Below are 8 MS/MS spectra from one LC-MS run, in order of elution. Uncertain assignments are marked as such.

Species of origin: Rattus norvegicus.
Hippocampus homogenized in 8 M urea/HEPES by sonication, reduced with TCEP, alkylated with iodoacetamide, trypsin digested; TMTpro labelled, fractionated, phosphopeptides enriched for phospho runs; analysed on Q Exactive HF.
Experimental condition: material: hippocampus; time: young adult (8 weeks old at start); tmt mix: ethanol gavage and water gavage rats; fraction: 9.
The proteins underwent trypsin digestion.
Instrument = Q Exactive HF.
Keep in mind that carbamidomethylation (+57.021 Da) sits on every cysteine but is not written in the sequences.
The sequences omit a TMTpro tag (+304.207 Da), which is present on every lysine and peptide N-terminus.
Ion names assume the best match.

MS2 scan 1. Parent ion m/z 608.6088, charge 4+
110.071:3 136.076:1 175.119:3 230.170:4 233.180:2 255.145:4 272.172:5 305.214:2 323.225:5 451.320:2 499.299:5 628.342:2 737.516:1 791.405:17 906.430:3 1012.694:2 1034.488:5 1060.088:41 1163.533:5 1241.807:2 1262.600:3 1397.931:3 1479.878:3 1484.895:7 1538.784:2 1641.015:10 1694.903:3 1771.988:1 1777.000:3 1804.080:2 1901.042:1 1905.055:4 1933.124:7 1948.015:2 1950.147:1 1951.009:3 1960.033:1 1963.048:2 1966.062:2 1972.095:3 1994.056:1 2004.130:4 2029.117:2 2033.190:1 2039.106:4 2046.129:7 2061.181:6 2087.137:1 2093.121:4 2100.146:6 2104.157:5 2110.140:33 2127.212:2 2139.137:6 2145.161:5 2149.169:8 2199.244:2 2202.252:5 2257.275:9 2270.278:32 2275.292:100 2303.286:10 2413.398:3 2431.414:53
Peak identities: 175.119 y1 +R | 272.172 y2 +P | 499.299 y4 +QV | 628.342 y5 +E | 791.405 y6 +Y | 906.430 y7 +D | 1034.488 y8 +Q | 1163.533 y9 +E | 1262.600 y10 +V | 1694.903 y11 +K | 737.516 b1 +K | 1397.931 b4 +KVE | 1641.015 b6 +QD | 1804.080 b7 +Y | 1933.124 b8 +E | 2061.181 b9 +Q | 255.145 y2-NH3 | 2033.190 a9 | 2431.414 parent | 136.076 Y immonium | 305.214 intact tag
Plausible peptides:
#1 KKVEQDYEQVPR (99%)
Mods: only the fixed ones | Mass error: +0.3 ppm | Share of listed intensity explained: 29% | Species: Rattus norvegicus | Stretches of unproven order: none

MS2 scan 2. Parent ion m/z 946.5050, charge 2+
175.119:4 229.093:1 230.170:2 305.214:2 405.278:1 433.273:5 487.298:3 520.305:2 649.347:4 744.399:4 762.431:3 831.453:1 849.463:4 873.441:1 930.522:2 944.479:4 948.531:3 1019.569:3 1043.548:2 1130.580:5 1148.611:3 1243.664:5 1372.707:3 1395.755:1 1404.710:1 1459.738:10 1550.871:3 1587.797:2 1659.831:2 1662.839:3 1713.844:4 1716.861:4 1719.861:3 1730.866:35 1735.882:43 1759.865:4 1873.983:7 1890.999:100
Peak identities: 175.119 y1 +R | 487.298 y4 +QAL | 744.399 y6 +QE | 873.441 y7 +E | 944.479 y8 +A | 1043.548 y9 +V | 1130.580 y10 +S | 1243.664 y11 +L | 1372.707 y12 +E | 1459.738 y13 +S | 433.273 b1 +Q | 520.305 b2 +S | 649.347 b3 +E | 762.431 b4 +L | 849.463 b5 +S | 948.531 b6 +V | 1019.569 b7 +A | 1148.611 b8 +E | 831.453 b5-H2O | 930.522 b6-H2O | 405.278 a1 | 305.214 intact tag
Plausible peptides:
#1 QSELSVAEQEQALR (99%)
Mods: only the fixed ones | Mass error: -0.9 ppm | Share of listed intensity explained: 25% | Species: Rattus norvegicus | Stretches of unproven order: Q9-E10, Q11-L13

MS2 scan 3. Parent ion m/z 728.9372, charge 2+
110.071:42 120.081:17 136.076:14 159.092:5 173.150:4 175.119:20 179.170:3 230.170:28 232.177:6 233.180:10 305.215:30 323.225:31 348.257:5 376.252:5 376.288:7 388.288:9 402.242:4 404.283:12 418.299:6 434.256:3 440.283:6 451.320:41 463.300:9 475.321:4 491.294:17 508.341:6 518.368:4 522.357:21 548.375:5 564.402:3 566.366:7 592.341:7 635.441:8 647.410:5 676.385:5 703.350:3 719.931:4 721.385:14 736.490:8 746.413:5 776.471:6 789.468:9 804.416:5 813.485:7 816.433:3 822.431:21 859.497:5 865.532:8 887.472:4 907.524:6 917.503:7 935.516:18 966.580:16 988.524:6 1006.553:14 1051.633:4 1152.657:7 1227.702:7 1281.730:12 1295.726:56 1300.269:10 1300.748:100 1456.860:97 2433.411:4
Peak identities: 451.320 y1 +K | 522.357 y2 +A | 635.441 y3 +I | 736.490 y4 +T | 865.532 y5 +E | 966.580 y6 +T | 491.294 b1 +W | 592.341 b2 +T | 721.385 b3 +E | 822.431 b4 +T | 935.516 b5 +I | 1006.553 b6 +A | 804.416 b4-H2O | 917.503 b5-H2O | 463.300 a1 | 907.524 a5 | 719.931 parent-H2O++ | 1456.860 parent | 159.092 W immonium | 305.215 intact tag
Plausible peptides:
#1 WTETIAK (99%)
Mods: only the fixed ones | Mass error: +1.1 ppm | Share of listed intensity explained: 41% | Species: Rattus norvegicus | Stretches of unproven order: none

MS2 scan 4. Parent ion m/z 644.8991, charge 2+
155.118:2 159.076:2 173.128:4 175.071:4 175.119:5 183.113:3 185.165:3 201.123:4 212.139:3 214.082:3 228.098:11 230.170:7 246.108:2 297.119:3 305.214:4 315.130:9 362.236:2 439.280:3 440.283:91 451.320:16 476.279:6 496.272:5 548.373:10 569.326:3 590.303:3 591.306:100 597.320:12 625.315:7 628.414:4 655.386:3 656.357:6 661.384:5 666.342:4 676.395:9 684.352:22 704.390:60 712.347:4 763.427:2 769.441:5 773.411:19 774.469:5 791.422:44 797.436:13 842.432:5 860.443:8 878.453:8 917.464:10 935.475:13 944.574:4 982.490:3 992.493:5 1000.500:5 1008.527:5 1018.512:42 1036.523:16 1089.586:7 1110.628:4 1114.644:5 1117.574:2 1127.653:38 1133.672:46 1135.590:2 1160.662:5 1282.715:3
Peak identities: 175.119 y1 +R | 628.414 y6 | 661.384 b3 +NLE | 774.469 b4 +L | 944.574 b6 +LG | 305.214 intact tag
Plausible peptides:
#1 NLELLGVAR (55%)
#2 LNEILQVR (35%)

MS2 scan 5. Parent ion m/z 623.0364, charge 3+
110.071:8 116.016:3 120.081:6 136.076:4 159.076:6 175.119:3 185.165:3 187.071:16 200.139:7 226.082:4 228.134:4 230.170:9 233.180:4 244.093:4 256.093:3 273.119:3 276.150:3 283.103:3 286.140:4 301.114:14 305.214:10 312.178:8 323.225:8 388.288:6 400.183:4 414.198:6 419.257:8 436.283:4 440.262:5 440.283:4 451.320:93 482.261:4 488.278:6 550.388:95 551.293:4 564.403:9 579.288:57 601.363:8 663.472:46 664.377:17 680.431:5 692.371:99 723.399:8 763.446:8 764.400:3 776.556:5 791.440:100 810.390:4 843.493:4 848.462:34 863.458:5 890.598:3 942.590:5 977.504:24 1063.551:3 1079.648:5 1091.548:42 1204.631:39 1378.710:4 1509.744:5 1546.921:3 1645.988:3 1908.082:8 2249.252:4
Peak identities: 451.320 y1 +K | 550.388 y2 +V | 663.472 y3 +L | 776.556 y4 +L | 890.598 y5 +N | 419.257 b1 +N | 579.288 b2 +C | 692.371 b3 +L | 791.440 b4 +V | 848.462 b5 +G | 977.504 b6 +E | 1091.548 b7 +N | 1204.631 b8 +L | 551.293 a2 | 664.377 a3 | 763.446 a4 | 1063.551 a7 | 159.076 internal GE-CO | 187.071 internal GE | 200.139 internal NL-CO | 226.082 internal EN-H2O | 228.134 internal NL | 244.093 internal EN | 283.103 internal GEN-H2O | 286.140 internal VGE | 301.114 internal GEN | 400.183 internal VGEN | 414.198 internal GENL | 440.283 internal NLLV | 305.214 intact tag
Plausible peptides:
#1 NCLVGENLLVK (99%)
Mods: only the fixed ones | Mass error: -1.1 ppm | Share of listed intensity explained: 81% | Stretches of unproven order: none

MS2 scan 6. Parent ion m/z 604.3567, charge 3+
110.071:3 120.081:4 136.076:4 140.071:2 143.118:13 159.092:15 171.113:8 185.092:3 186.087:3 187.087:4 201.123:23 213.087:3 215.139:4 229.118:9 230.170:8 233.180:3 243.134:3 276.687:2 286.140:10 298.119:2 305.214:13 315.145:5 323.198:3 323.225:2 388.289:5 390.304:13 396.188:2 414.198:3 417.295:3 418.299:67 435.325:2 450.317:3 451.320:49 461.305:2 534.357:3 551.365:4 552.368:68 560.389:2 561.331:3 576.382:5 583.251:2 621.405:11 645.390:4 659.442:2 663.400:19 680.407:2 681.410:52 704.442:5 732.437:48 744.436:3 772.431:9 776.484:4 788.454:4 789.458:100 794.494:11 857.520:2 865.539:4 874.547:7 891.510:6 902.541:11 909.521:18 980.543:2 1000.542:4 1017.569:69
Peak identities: 451.320 y1 +K | 552.368 y2 +T | 276.687 y2++ | 681.410 y3 +E | 794.494 y4 +I | 909.521 y5 +D | 418.299 b1 +I | 732.437 b3 +WQ | 789.458 b4 +G | 902.541 b5 +I | 1017.569 b6 +D | 534.357 y2-H2O | 663.400 y3-H2O | 776.484 y4-H2O | 891.510 y5-H2O | 772.431 b4-NH3 | 1000.542 b6-NH3 | 390.304 a1 | 576.382 a2 | 704.442 a3 | 874.547 a5 | 143.118 internal GI-CO | 171.113 internal GI | 186.087 internal QG | 201.123 internal ID-CO | 215.139 internal IE-CO | 229.118 internal ID | 243.134 internal IE | 286.140 internal GID | 315.145 internal WQ | 414.198 internal QGID | 159.092 W immonium | 305.214 intact tag
Plausible peptides:
#1 IWQGIDIETK (99%)
Mods: only the fixed ones | Mass error: -0.2 ppm | Share of listed intensity explained: 87% | Stretches of unproven order: W2-Q3

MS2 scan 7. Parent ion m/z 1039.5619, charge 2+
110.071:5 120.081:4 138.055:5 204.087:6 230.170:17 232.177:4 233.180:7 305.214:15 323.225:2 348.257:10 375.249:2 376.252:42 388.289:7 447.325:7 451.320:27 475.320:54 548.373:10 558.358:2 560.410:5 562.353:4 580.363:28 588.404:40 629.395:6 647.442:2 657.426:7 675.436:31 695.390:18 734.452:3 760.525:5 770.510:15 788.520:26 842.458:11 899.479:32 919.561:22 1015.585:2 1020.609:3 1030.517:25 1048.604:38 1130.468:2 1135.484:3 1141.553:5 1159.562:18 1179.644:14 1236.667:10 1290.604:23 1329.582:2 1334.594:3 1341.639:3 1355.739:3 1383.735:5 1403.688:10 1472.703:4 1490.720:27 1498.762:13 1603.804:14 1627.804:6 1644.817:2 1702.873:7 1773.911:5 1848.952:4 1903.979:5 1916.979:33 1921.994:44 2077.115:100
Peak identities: 451.320 y1 +K | 580.363 y2 +E | 695.390 y3 +D | 842.458 y4 +F | 899.479 y5 +G | 1030.517 y6 +M | 1159.562 y7 +E | 1290.604 y8 +M | 1403.688 y9 +L | 1490.720 y10 +S | 1603.804 y11 +I | 1702.873 y12 +V | 376.252 b1 +A | 475.320 b2 +V | 588.404 b3 +I | 675.436 b4 +S | 788.520 b5 +L | 919.561 b6 +M | 1048.604 b7 +E | 1179.644 b8 +M | 1236.667 b9 +G | 1383.735 b10 +F | 1498.762 b11 +D | 1627.804 b12 +E | 562.353 y2-H2O | 1141.553 y7-H2O | 1472.703 y10-H2O | 657.426 b4-H2O | 770.510 b5-H2O | 348.257 a1 | 447.325 a2 | 560.410 a3 | 647.442 a4 | 760.525 a5 | 1020.609 a7 | 1355.739 a10 | 120.081 F immonium | 305.214 intact tag
Plausible peptides:
#1 AVISLMEMGFDEK (99%)
Mods: only the fixed ones | Mass error: +0.4 ppm | Share of listed intensity explained: 69% | Stretches of unproven order: none

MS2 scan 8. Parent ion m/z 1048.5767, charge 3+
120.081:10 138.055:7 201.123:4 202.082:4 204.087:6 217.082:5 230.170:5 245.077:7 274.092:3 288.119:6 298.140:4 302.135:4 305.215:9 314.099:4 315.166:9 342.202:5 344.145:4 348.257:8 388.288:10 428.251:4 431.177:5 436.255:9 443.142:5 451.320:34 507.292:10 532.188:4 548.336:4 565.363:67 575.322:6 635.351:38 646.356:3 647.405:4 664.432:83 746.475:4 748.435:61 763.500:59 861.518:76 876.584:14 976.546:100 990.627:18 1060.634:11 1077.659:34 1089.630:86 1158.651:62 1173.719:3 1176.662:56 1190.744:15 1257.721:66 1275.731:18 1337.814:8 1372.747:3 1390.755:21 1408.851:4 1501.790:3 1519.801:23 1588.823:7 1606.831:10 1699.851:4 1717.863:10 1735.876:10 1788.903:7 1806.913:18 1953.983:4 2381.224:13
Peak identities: 451.320 y1 +K | 565.363 y2 +N | 664.432 y3 +V | 763.500 y4 +V | 876.584 y5 +L | 990.627 y6 +N | 1077.659 y7 +S | 1190.744 y8 +L | 1337.814 y9 +F | 1408.851 y10 +A | 436.255 b1 +M | 507.292 b2 +A | 635.351 b3 +Q | 748.435 b4 +L | 861.518 b5 +L | 976.546 b6 +D | 1089.630 b7 +L | 1176.662 b8 +S | 1275.731 b9 +V | 1390.755 b10 +D | 1519.801 b11 +E | 1606.831 b12 +S | 1735.876 b13 +E | 1806.913 b14 +A | 1953.983 b15 +F | 2381.224 b19 | 548.336 y2-NH3 | 647.405 y3-NH3 | 746.475 y4-NH3 | 1060.634 y7-NH3 | 1173.719 y8-NH3 | 1158.651 b8-H2O | 1257.721 b9-H2O | 1372.747 b10-H2O | 1501.790 b11-H2O | 1588.823 b12-H2O | 1717.863 b13-H2O | 1788.903 b14-H2O | 201.123 internal LS | 202.082 internal SN | 217.082 internal ES | 245.077 internal DE | 288.119 internal SEA | 302.135 internal SVD | 315.166 internal LSN | 342.202 internal LLD | 344.145 internal VDE | 428.251 internal LSNL | 431.177 internal SVDE | 120.081 F immonium | 305.215 intact tag
Plausible peptides:
#1 MAQLLDLSVDESEAFLSNLVVNK (99%)
Mods: only the fixed ones | Mass error: +0.1 ppm | Share of listed intensity explained: 94% | Stretches of unproven order: none